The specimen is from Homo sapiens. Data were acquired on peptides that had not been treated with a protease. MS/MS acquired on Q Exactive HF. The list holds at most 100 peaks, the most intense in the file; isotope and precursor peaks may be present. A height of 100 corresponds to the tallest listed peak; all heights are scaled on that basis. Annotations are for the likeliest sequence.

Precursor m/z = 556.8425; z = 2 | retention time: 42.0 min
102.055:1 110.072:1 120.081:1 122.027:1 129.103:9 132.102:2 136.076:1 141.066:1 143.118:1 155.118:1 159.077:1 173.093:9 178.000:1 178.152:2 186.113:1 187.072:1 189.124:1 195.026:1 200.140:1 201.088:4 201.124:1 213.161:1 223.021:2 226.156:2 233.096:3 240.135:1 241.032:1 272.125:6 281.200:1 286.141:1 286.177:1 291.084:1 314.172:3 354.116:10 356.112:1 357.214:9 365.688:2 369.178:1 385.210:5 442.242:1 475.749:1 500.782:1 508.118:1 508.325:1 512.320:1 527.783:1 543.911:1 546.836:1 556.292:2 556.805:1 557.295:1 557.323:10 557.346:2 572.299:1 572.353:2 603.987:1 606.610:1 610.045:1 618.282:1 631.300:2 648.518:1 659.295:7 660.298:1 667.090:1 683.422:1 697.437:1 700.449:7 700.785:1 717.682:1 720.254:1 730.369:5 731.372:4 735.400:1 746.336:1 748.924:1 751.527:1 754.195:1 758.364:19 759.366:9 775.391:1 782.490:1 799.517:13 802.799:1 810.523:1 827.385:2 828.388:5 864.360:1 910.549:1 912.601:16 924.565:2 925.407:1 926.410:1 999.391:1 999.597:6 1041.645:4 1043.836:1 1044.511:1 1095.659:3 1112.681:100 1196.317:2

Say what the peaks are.
102.055 is immonium E; 132.102 is y(1); 173.093 is a(2); 189.124 is y(2); 201.088 is b(2); 286.141 is y(3)-17; 286.177 is a(3); 314.172 is b(3); 512.320 is y(9)-18^2+; 572.353 is y(5); 683.422 is y(6)-17; 697.437 is b(6); 700.449 is y(6); 782.490 is y(7)-17; 799.517 is y(7); 810.523 is b(7); 912.601 is y(8); 924.565 is b(8); 1041.645 is y(9); 1112.681 is precursor

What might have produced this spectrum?
AEIVKRLNGI (prob. 0.99)

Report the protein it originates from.
TLE family member 5 (TLE5, Q08117), residues 79 to 88.

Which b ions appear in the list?
b2, b3, b6, b7 and b8.